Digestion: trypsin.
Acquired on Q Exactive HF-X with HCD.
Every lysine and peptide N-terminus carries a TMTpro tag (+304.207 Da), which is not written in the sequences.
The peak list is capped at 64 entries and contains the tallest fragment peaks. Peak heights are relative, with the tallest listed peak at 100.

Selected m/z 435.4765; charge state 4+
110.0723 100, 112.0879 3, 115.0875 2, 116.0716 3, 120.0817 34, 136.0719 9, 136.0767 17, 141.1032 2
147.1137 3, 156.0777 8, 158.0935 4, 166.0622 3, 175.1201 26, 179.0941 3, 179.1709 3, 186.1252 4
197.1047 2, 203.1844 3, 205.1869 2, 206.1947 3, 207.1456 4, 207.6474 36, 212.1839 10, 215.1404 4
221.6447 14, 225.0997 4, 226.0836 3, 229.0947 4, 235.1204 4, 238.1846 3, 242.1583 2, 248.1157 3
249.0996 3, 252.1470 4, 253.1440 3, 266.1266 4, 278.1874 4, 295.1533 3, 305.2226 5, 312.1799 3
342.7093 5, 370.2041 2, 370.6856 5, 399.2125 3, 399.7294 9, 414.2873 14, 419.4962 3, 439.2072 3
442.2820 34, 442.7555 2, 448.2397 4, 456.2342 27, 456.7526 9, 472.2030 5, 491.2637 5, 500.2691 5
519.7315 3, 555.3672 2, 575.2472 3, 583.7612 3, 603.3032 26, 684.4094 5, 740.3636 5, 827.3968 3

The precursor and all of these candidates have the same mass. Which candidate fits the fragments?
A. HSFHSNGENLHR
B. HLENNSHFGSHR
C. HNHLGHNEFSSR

Answer: B

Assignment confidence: confident, 99%
Fragment assignments:
mz,ion
175.1201,y1
312.1799,y2
399.2125,y3
456.2342,y4
603.3032,y5
740.3636,y6
370.6856,y6^2
827.3968,y7
442.2820,b1
221.6447,b1^2
555.3672,b2
278.1874,b2^2
684.4094,b3
342.7093,b3^2
399.7294,b4^2
456.7526,b5^2
500.2691,b6^2
158.0935,y1-NH3
295.1533,y2-NH3
439.2072,y4-NH3
519.7315,y9-NH3^2
583.7612,y10-H2O^2
448.2397,b5-NH3^2
491.2637,b6-H2O^2
414.2873,a1
197.1047,SH-CO internal
225.0997,SH internal
229.0947,NN internal
110.0723,immonium H
112.0879,immonium R-NH3
120.0817,immonium F